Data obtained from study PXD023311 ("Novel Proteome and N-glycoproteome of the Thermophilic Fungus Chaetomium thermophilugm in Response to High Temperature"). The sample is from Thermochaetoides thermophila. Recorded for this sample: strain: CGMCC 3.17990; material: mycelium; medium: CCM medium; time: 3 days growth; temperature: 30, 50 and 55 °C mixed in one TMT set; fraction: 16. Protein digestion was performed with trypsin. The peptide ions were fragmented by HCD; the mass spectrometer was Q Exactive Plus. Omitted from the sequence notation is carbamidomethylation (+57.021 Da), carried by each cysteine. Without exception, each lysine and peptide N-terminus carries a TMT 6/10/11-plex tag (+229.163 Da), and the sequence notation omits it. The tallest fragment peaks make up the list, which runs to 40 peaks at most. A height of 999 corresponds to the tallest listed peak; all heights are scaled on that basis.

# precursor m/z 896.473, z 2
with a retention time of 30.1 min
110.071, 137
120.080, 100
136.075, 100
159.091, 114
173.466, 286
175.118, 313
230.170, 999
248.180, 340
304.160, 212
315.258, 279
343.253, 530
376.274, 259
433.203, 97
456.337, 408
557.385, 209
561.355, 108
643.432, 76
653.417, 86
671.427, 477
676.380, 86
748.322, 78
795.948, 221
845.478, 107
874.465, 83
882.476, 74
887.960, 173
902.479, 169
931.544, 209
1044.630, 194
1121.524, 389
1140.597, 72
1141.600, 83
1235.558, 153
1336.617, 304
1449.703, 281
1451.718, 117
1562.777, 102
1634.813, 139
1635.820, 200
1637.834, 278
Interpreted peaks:
175.118: y1
304.160: y2
433.203: y3
748.322: y5
1121.524: y8
1235.558: y9
1336.617: y10
1449.703: y11
343.253: b1
456.337: b2
557.385: b3
671.427: b4
931.544: b6
1044.630: b7
653.417: b4-H2O
315.258: a1
643.432: a4
887.960: p-NH3++
136.075: imm. Y
159.091: imm. W
230.170: whole tag
Interpretation: LITNPYIWEEER 99%
Modified residues: only the fixed ones; Elemental formula: C80[13C]4H127N18[15N]O24; Bonds covered: 9 of 11; Neutral mass: 1790.931 Da